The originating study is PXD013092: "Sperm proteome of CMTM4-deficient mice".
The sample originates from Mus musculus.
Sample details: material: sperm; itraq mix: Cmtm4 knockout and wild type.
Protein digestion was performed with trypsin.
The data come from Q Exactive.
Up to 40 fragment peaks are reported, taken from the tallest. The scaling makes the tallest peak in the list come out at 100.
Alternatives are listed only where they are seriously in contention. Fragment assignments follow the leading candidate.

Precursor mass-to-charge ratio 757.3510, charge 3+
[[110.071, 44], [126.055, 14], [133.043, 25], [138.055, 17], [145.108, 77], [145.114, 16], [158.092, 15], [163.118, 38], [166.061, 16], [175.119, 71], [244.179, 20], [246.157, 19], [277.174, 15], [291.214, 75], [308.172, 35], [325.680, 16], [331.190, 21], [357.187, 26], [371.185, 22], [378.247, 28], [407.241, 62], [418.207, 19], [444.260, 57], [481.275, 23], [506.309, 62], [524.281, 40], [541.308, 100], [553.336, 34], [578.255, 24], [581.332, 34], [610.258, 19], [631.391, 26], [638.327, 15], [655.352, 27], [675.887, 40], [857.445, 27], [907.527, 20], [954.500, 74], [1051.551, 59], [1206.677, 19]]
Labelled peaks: 110.071 [imm H], 133.043 [imm C(cam)], 145.108 [cleaved tag], 158.092 [y1-NH3], 175.119 [y1], 246.157 [y2], 331.190 [b1], 371.185 [b4++], 444.260 [y4], 524.281 [y5-NH3], 541.308 [y5], 553.336 [a3], 581.332 [b3], 610.258 [b8++], 638.327 [y6-NH3], 655.352 [y6], 857.445 [y8], 954.500 [y9], 1051.551 [y10]
Match: (+144.10)-WLHC(+57.02)M(+15.99)TDDPPTTNPPTAR
Confidence in the match: 99%
Other contenders: none close
PTMs: an iTRAQ 4-plex tag on the N-terminus, carbamidomethylation on C4 and oxidation on M5
Formula: C94[13C]3H148N27[15N]O31S2
Calculated monoisotopic mass: 2269.0378 Da
Precursor mass error: -2.9 ppm
Share of listed intensity explained: 56%
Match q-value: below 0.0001
Measured neutral mass: 2269.031 Da